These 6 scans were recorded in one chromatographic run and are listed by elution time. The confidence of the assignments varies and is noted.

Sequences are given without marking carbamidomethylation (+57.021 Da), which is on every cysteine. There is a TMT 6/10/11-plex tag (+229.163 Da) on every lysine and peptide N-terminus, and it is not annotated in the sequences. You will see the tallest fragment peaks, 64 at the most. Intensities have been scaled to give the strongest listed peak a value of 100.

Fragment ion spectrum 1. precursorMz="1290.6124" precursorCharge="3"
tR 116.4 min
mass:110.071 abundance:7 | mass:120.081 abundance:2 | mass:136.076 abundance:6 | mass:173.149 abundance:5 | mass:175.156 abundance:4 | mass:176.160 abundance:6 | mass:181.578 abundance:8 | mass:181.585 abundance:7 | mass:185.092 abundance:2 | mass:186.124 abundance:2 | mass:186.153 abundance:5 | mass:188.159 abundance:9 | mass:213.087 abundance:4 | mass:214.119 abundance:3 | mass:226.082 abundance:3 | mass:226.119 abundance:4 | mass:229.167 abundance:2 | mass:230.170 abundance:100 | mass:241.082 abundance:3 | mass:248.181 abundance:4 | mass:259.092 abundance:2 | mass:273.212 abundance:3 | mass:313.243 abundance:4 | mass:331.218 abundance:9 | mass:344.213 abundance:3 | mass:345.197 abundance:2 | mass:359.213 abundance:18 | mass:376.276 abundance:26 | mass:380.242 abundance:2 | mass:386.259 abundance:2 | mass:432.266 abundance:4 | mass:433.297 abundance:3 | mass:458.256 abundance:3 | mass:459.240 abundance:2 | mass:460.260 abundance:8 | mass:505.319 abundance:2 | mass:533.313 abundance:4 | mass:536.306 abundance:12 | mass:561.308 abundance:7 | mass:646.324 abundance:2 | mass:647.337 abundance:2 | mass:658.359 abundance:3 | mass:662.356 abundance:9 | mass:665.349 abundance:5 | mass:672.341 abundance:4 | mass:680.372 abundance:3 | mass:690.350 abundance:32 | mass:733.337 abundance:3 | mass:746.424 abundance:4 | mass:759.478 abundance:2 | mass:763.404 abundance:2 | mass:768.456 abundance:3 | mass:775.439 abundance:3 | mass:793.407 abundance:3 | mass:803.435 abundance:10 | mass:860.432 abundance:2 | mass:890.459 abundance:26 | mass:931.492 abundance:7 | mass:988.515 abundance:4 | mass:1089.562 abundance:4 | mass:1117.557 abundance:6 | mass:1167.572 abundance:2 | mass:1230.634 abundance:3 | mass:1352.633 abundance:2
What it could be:
* ETTEIQGEIM[+15.9949]GETKSS[+79.9663]IEADFEPQECK [low]
* ETTEIQGEIM[+15.9949]GETKS[+79.9663]SIEADFEPQECK [very low]
* ETTEIQGEIM[+15.9949]GET[+79.9663]KSSIEADFEPQECK [very low]
Protein match: Coronin (PF3D7_1251200, Q8I4S2)
Position in protein: 439-465
Species: Plasmodium falciparum
Labelled peaks (best match):
230.17: cleaved tag
690.35: b4
890.46: y5
376.28: y1
359.21: b1
536.31: y2
803.44: b5
331.22: a1
662.36: a4
460.26: b2
561.31: b3
931.49: b6
1117.56: b8
665.35: y3
432.27: a2
988.52: b7
533.31: a3
1089.56: b16-H3PO4 2+
226.12: int. PQ
672.34: b4-H2O
793.41: y4
775.44: a5
1230.63: b9
120.08: imm F
647.34: y3-H2O
1352.63: y9

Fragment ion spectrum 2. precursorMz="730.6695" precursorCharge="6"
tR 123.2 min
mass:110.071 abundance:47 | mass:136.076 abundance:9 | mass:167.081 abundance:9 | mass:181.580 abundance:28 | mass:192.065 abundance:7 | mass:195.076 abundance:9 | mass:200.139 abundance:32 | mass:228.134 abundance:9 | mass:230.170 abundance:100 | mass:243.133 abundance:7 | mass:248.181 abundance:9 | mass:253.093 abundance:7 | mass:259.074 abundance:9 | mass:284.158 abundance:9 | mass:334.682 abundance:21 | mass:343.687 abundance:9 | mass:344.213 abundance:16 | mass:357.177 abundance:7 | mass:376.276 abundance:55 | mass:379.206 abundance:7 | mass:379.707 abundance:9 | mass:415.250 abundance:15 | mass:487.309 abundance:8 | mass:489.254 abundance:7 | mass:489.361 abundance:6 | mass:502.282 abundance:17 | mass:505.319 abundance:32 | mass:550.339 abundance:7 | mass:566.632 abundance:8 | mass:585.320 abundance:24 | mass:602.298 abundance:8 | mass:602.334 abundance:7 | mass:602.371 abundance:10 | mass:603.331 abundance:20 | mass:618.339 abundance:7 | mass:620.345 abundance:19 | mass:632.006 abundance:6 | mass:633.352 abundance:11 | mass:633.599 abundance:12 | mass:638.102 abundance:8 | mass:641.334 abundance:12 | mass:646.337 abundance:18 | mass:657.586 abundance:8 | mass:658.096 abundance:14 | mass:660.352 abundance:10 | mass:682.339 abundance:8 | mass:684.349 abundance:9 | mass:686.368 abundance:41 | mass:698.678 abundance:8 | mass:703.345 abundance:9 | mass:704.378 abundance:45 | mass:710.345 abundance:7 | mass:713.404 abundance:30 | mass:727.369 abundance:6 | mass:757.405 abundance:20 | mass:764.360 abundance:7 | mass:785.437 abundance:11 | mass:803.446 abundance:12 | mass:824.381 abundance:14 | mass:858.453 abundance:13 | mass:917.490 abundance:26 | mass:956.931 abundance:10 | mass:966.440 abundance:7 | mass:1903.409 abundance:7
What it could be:
* NASTTVNIEM[+15.9949]QNIDNIDHIHEHS[+79.9663]CEGVHTHDEK [medium]
* NASTTVNIEM[+15.9949]QNIDNIDHIHEHSCEGVHT[+79.9663]HDEK [very low]
Protein match: Zinc transporter ZIP1 (ZIP1, C6KST8)
Position in protein: 142-174
Species: Plasmodium falciparum
Labelled peaks (best match):
230.17: cleaved tag
376.28: y1
110.07: imm H
704.38: b5
686.37: b5-H2O
505.32: y2
200.14: int. NI-CO
917.49: b7
585.32: b4-H2O
603.33: b4
757.41: y4
620.35: y3
502.28: b3
344.21: b1
415.25: b2
858.45: y5
803.45: b6
785.44: b6-H2O
956.93: y14-H3PO4 2+
228.13: int. NI
487.31: y2-H2O
243.13: int. IE
357.18: int. NIE
253.09: int. DH
489.25: y6-H2O 2+
602.33: y3-H2O
379.21: y4 2+

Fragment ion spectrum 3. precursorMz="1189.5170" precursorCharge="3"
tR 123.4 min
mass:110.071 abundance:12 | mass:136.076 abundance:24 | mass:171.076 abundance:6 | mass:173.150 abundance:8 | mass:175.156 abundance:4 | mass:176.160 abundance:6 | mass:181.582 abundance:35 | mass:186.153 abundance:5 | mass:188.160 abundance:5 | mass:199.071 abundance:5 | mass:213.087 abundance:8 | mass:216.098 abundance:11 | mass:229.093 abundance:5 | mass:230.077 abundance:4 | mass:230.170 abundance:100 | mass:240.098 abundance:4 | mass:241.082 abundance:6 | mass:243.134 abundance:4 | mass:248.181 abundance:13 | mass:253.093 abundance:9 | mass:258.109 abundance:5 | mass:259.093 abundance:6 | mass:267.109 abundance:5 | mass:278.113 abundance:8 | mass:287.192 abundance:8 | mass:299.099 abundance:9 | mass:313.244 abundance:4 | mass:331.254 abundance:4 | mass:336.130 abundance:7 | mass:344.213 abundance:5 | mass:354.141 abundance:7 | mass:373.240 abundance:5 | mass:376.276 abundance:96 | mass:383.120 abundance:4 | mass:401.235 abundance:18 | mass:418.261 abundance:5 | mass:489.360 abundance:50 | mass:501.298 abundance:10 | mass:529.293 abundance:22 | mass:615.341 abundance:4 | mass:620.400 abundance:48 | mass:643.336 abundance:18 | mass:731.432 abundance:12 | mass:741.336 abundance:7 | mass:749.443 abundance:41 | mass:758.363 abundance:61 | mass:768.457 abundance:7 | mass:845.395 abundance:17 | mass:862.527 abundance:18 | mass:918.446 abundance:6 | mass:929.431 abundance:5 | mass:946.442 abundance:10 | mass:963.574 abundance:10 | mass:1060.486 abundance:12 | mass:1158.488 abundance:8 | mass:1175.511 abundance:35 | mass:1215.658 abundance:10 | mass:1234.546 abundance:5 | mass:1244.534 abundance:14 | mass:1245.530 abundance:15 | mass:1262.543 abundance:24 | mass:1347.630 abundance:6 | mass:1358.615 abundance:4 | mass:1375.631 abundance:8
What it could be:
* GNQNDSTNDSIYNTSSNNS[+79.9663]S[+79.9663]NTLEMLK [very low]
* GNQNDSTNDSIYNTSS[+79.9663]NNSS[+79.9663]NTLEMLK [very low]
* GNQNDSTNDSIYNTS[+79.9663]SNNSS[+79.9663]NTLEMLK [very low]
* GNQNDSTNDSIYNTSS[+79.9663]NNS[+79.9663]SNTLEMLK [very low]
Labelled peaks (best match):
230.17: cleaved tag
376.28: y1
758.36: b5
489.36: y2
620.40: y3
749.44: y4
1175.51: b9
136.08: imm Y
1262.54: b10
529.29: b3
401.24: b2
862.53: y5
643.34: b4
845.40: b6
1245.53: b10-H2O 13C
1244.53: b10-H2O
1060.49: b8
731.43: y4-H2O
216.10: int. TN
501.30: a3
963.57: y6
946.44: b7
1158.49: b9-NH3
287.19: b1
1375.63: b11
278.11: int. YN
741.34: b5-NH3
918.45: a7
1347.63: a11
373.24: a2
1234.55: a10
229.09: int. NN
230.08: int. ND
243.13: int. LE
615.34: a4

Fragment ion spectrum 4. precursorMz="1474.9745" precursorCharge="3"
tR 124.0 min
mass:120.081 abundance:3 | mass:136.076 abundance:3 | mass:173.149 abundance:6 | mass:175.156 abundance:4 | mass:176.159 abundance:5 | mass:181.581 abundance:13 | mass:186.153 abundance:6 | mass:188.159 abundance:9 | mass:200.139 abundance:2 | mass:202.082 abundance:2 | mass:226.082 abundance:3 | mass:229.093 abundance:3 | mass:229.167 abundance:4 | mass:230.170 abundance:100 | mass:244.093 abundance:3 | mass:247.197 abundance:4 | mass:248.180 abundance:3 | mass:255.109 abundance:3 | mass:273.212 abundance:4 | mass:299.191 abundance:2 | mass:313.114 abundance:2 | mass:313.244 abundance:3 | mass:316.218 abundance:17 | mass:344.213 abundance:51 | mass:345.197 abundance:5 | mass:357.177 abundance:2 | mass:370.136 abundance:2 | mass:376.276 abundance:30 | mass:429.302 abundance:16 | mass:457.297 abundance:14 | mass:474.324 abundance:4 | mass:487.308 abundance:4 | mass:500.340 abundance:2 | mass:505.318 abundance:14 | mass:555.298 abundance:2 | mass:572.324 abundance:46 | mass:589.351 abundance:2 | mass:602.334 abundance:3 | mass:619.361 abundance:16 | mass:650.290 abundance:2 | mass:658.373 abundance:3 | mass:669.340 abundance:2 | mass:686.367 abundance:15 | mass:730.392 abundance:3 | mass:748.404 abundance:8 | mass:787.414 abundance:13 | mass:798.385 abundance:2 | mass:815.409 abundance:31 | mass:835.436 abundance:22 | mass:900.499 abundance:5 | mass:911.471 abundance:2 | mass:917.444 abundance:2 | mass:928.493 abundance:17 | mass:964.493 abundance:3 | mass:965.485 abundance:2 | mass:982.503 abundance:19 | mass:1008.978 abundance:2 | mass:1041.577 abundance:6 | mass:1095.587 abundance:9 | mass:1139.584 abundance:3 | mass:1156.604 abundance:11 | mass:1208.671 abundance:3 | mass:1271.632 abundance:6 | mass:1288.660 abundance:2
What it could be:
* NIDNELIDDRYNES[+79.9663]NNNCSETS[+79.9663]NNLLFSENEK [very low]
* NIDNELIDDRYNES[+79.9663]NNNCS[+79.9663]ETSNNLLFSENEK [very low]
* NIDNELIDDRYNES[+79.9663]NNNCSET[+79.9663]SNNLLFSENEK [very low]
* NIDNELIDDRYNESNNNCS[+79.9663]ETS[+79.9663]NNLLFSENEK [very low]
Protein match: Phospholipid-transporting ATPase, putative (PF3D7_1223400, Q8I5I3)
Position in protein: 227-258
Species: Plasmodium falciparum
Labelled peaks (best match):
230.17: cleaved tag
344.21: b1
572.32: b3
815.41: b5
376.28: y1
835.44: y5
982.50: y6
316.22: a1
928.49: b6
619.36: y3
429.30: a2
686.37: b4
505.32: y2
457.30: b2
787.41: a5
1156.60: b8
1095.59: y7
748.40: y4
1041.58: b7
1271.63: b9
900.50: a6
487.31: y2-H2O
244.09: int. NE
658.37: a4
730.39: y4-H2O
229.09: int. NN
964.49: y6-H2O
136.08: imm Y
1208.67: y8
120.08: imm F
602.33: y3-NH3
1139.58: b8-NH3
226.08: int. NE-H2O
555.30: b3-NH3
965.49: y6-NH3
798.39: b5-NH3
1008.98: b15-H3PO4 2+
357.18: int. NEL
911.47: b6-NH3
669.34: b4-NH3
917.44: b13 2+

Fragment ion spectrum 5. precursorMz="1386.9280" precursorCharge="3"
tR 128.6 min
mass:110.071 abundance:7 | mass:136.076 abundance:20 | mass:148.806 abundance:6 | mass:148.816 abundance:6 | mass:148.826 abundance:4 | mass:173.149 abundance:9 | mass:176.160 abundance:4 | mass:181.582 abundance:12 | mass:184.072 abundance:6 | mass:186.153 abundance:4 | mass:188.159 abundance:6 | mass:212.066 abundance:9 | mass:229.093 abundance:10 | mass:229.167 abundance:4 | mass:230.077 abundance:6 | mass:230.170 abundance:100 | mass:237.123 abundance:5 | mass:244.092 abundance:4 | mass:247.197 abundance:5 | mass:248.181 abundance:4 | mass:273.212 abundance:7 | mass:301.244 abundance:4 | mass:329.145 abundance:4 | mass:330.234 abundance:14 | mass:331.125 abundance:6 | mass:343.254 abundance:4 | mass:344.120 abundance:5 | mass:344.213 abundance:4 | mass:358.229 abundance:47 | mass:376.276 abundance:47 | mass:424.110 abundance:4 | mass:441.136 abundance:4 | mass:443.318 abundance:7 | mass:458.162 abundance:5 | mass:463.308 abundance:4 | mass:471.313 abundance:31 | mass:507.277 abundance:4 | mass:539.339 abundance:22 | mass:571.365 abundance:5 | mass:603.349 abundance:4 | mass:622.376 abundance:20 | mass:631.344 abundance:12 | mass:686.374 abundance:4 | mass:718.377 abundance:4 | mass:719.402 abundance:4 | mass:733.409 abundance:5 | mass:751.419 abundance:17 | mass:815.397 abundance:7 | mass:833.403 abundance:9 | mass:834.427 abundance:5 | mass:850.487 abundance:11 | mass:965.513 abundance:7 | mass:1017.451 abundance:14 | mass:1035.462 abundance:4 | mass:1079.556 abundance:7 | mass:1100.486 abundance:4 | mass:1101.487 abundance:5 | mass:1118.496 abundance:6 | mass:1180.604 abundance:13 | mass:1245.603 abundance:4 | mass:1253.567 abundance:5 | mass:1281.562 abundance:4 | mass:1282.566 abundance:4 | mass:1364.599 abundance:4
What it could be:
* QICSDSDTYTY[+79.9663]NNMNNNDVENITNDVEM[+15.9949]YK [very low]
* QICSDSDT[+79.9663]YTYNNMNNNDVENITNDVEM[+15.9949]YK [very low]
* QICSDSDTYTYNNMNNNDVENIT[+79.9663]NDVEM[+15.9949]YK [very low]
* QICSDSDTYT[+79.9663]YNNMNNNDVENITNDVEM[+15.9949]YK [very low]
Labelled peaks (best match):
230.17: cleaved tag
376.28: y1
358.23: b1
471.31: b2
539.34: y2
136.08: imm Y
622.38: y3-CH4SO
751.42: y4-CH4SO
330.23: a1
1017.45: b7-H2O
1180.60: y8-CH4SO
631.34: b3
850.49: y5-CH4SO
229.09: int. NN
833.40: b5
443.32: a2
1079.56: y7-CH4SO
815.40: b5-H2O
965.51: y6-CH4SO
1118.50: b8-H2O
331.13: int. TND
230.08: int. ND
344.12: int. NND
458.16: int. NNND
329.15: int. NDV
718.38: b4
244.09: int. EN
686.37: y3
1035.46: b7
603.35: a3
1281.56: b9-H2O
1282.57: b9-H2O 13C

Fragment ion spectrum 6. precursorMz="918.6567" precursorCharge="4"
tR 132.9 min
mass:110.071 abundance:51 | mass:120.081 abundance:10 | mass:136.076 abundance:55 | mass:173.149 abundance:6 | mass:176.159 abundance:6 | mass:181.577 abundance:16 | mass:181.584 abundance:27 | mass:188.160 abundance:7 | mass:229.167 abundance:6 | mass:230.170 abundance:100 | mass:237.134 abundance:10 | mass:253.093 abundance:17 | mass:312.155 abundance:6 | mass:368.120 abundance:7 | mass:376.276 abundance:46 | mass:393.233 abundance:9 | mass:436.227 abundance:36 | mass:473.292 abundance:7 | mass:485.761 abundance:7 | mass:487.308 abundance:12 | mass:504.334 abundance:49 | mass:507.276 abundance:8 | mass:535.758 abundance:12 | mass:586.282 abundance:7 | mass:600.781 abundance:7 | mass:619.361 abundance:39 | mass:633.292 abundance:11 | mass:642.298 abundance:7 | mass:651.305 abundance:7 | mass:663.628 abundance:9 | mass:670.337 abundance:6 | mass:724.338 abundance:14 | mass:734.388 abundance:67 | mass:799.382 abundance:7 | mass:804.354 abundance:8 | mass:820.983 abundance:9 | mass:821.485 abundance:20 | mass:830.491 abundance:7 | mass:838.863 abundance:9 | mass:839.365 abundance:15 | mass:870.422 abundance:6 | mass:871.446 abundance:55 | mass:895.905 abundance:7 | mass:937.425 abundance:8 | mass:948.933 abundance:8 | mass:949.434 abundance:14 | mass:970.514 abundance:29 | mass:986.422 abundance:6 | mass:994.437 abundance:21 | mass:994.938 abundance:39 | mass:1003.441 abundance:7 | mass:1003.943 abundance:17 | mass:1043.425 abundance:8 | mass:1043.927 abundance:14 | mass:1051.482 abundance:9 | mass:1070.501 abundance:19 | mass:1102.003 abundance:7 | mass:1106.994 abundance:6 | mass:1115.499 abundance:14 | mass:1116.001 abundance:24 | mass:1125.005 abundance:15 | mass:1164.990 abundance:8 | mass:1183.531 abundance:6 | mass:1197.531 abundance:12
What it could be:
* YNYERDETFCS[+79.9663]LTDLEY[+79.9663]IVHDDQK [low]
* YNYERDETFCS[+79.9663]LT[+79.9663]DLEYIVHDDQK [low]
* YNYERDETFCSLT[+79.9663]DLEY[+79.9663]IVHDDQK [very low]
Protein match: Uncharacterized protein (PF3D7_1217500, Q8I5N3)
Position in protein: 99-122
Species: Plasmodium falciparum
Labelled peaks (best match):
230.17: cleaved tag
734.39: y4
871.45: y5
136.08: imm Y
110.07: imm H
504.33: y2
376.28: y1
619.36: y3
436.23: y5 2+
970.51: y6
1070.50: b6
253.09: int. HD
839.37: b11-H3PO4 2+ 13C
724.34: b9 2+
1043.93: b14-NH3 2+
487.31: y2-NH3
535.76: b6 2+
120.08: imm F
237.13: int. VH
838.86: b11-H3PO4 2+
393.23: b1
507.28: b2
1043.43: b14-H2O 2+
1164.99: b16-NH3 2+
804.35: b10 2+
799.38: b4
368.12: int. HDD
1003.44: b14-H3PO4 2+
485.76: y6 2+
670.34: b3

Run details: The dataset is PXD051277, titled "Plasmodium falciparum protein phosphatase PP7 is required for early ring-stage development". Source species: Plasmodium falciparum 3D7. Digestion of the proteins employed trypsin. Instrument = Orbitrap Eclipse; fragmentation = HCD.